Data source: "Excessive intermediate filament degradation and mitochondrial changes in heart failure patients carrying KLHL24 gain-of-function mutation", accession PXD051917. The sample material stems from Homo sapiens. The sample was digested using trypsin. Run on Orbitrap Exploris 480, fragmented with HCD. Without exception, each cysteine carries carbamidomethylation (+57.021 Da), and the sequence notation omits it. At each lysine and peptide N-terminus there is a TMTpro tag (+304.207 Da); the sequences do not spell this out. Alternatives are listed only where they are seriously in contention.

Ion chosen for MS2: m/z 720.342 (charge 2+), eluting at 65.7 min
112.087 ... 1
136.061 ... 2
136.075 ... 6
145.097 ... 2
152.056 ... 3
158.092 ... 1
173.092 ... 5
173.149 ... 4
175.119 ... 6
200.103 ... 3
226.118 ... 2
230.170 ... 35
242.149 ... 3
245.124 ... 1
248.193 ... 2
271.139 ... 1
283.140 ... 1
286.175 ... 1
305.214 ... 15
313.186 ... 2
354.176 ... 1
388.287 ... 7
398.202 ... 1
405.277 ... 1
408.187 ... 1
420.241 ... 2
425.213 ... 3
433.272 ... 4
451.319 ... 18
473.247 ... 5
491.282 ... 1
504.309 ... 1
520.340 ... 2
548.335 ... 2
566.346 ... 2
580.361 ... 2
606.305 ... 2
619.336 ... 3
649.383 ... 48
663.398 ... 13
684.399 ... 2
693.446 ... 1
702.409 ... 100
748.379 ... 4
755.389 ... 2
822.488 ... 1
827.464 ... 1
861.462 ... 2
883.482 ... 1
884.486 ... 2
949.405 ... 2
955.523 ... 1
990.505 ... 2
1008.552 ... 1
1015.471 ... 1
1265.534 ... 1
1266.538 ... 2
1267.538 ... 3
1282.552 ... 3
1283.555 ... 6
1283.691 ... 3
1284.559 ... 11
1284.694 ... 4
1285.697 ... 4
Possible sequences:
1. GEYTMEYSR (prob. 90%)
Modifications: only the fixed ones | Calculated mass: 1438.6723 Da | Share of listed intensity explained: 11% | Bonds covered: 4 of 8 | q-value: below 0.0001 | Source protein: Elongation factor G, mitochondrial (GFM1, Q96RP9) | Protein positions: 711-719 | Taxon: Homo sapiens | Residues the ladder does not order: G1-E2, Y3-T4, M5-E6, Y7-S8
Explained peaks:
112.087 ... 1 = imm(R-NH3)
136.061 ... 2 = ?
136.075 ... 6 = imm(Y)
145.097 ... 2 = ?
152.056 ... 3 = ?
158.092 ... 1 = y1-NH3+
173.092 ... 5 = ?
173.149 ... 4 = ?
175.119 ... 6 = y1+
200.103 ... 3 = ?
226.118 ... 2 = ?
230.170 ... 35 = ?
242.149 ... 3 = ?
245.124 ... 1 = y2-NH3+
248.193 ... 2 = ?
271.139 ... 1 = ?
283.140 ... 1 = ?
286.175 ... 1 = ?
305.214 ... 15 = intact tag
313.186 ... 2 = ?
354.176 ... 1 = ?
388.287 ... 7 = ?
398.202 ... 1 = ?
405.277 ... 1 = ?
408.187 ... 1 = y3-NH3+
420.241 ... 2 = ?
425.213 ... 3 = y3+
433.272 ... 4 = ?
451.319 ... 18 = ?
473.247 ... 5 = ?
491.282 ... 1 = b2+
504.309 ... 1 = ?
520.340 ... 2 = ?
548.335 ... 2 = ?
566.346 ... 2 = ?
580.361 ... 2 = ?
606.305 ... 2 = ?
619.336 ... 3 = ?
649.383 ... 48 = ?
663.398 ... 13 = ?
684.399 ... 2 = ?
693.446 ... 1 = ?
702.409 ... 100 = ?
748.379 ... 4 = ?
755.389 ... 2 = b4+
822.488 ... 1 = ?
827.464 ... 1 = ?
861.462 ... 2 = ?
883.482 ... 1 = ?
884.486 ... 2 = ?
949.405 ... 2 = y7+
955.523 ... 1 = ?
990.505 ... 2 = ?
1008.552 ... 1 = ?
1015.471 ... 1 = b6+
1265.534 ... 1 = ?
1266.538 ... 2 = ?
1267.538 ... 3 = ?
1282.552 ... 3 = ?
1283.555 ... 6 = ?
1283.691 ... 3 = ?
1284.559 ... 11 = ?
1284.694 ... 4 = ?
1285.697 ... 4 = ?